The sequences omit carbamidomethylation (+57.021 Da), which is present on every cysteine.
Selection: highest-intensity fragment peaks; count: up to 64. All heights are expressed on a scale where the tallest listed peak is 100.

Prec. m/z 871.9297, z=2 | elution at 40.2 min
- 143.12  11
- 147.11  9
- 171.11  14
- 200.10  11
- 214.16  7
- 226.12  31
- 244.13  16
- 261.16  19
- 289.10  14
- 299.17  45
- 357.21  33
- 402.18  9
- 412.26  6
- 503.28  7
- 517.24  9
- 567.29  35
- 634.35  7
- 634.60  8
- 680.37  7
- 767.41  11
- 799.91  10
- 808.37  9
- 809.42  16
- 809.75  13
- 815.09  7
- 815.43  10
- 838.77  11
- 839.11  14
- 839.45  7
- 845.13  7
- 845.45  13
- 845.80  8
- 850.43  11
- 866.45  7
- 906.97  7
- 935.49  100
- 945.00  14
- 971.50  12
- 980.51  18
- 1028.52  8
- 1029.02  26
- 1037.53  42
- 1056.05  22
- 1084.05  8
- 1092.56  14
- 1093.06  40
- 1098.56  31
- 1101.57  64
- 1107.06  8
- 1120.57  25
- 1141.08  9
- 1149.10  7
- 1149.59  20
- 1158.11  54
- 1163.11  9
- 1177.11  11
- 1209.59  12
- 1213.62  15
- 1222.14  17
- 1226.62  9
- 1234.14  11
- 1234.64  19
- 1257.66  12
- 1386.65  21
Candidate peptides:
1. [Carbamyl]-SILCQYPASLPDAHK (prob. 85%)
2. none of these (prob. 15%)
Calculated monoisotopic mass: 1741.8458 Da
Share of listed intensity explained: 31%
Bond coverage: 9 of 14
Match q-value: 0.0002
From protein: HAUS augmin-like complex subunit 6 (HAUS6, Q7Z4H7)
Protein positions: 421-435
Observed mass: 1741.845 Da
Residues the ladder does not order: S1-I2, P7-A8, P11-H14
Labelled peaks: 147.11 y1, 567.29 y5, 680.37 y6, 767.41 y7, 935.49 y9, 1098.56 y10, 1226.62 y11, 1386.65 y12, 244.13 b2, 357.21 b3, 517.24 b4, 808.37 b6, 1209.59 y11-NH3, 226.12 b2-H2O, 402.18 int LCQ

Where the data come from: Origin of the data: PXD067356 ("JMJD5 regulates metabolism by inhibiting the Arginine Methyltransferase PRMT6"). Species listed for the study: Homo sapiens and Mus musculus. The study asks how the dioxygenase JMJD5 acts on its targets and identifies arginine hydroxylation of ISY1, which then inhibits PRMT6. These runs analyse ISY1 in the presence of wild-type or catalytically dead JMJD5, in triplicate, presumably to detect the JMJD5-dependent hydroxylation. Sample details: genotype: JMJD5 wild type. Peptides were generated by digestion with trypsin. Spectra were acquired by HCD fragmentation; the instrument was Orbitrap Fusion Lumos.